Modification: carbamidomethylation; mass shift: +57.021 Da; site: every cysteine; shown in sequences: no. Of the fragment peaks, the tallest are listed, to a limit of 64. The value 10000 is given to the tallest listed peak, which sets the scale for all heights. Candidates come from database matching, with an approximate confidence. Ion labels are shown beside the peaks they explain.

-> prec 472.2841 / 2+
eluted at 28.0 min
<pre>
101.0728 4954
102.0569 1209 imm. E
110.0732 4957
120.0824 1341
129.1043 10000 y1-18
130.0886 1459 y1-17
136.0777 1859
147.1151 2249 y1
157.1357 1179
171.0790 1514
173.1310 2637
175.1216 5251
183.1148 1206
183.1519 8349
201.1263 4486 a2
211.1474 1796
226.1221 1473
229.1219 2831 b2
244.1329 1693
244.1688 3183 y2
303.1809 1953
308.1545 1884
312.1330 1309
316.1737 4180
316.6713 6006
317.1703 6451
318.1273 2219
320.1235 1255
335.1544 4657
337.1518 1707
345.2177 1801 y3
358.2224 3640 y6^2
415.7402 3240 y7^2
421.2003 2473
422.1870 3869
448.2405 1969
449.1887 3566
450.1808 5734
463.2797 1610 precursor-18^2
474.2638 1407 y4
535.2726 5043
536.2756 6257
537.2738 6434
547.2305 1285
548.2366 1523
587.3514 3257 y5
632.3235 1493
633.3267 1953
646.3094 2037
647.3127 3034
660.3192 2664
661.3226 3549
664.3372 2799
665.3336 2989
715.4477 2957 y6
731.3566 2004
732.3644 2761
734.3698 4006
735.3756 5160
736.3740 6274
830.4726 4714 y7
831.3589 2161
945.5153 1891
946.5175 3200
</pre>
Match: IDKLETPK (0.99)
Elemental formula: C42H74N10O14
Theoretical neutral mass: 942.5386 Da
Mass error: +15.9 ppm
Matched intensity: 24%
Backbone bonds with an ion: 7 of 7
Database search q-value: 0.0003
Residues whose order the peaks leave open: none

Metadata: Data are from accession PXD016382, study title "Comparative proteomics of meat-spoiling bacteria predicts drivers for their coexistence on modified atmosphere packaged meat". Recorded for this sample: material: bacterial cells; medium: meat simulation medium; time: exponential growth phase. The peptides result from digestion with trypsin. Instrument: Q Exactive HF-X (fragmentation by HCD).